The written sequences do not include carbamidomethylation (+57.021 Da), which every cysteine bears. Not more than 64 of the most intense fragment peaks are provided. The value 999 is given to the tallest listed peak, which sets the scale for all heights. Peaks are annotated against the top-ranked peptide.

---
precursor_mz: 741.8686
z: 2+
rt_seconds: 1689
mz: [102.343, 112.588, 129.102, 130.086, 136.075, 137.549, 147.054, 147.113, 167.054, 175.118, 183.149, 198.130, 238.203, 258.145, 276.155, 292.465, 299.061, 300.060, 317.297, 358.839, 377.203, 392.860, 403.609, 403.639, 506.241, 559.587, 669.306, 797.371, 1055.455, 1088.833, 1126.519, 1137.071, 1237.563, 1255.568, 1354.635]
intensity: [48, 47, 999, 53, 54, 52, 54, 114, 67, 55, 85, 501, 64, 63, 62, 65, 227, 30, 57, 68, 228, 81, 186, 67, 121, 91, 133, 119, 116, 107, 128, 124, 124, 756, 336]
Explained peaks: 147.11 y1, 276.16 y2, 377.20 y3, 506.24 y4, 669.31 y5, 797.37 y6, 1126.52 y9, 1255.57 y10, 1354.64 y11, 129.10 y1-H2O, 130.09 y1-NH3, 258.15 y2-H2O, 1237.56 y10-H2O, 136.08 imm. Y
ID: KVEESLQYETEK (very strong)
Modifications: none; Elemental formula: C64H103N15O25; Mass error: -1.6 ppm; Cleavages seen: 9 of 11; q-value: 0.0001; Organism: Schistosoma mansoni; Observed mass: 1481.723 Da

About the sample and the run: Sample organism: Schistosoma mansoni. Sample details: material: esophageal fragment of adult worm; time: adult, 45 days after mouse infection. Protease used: trypsin. MS/MS acquired on Q Exactive HF.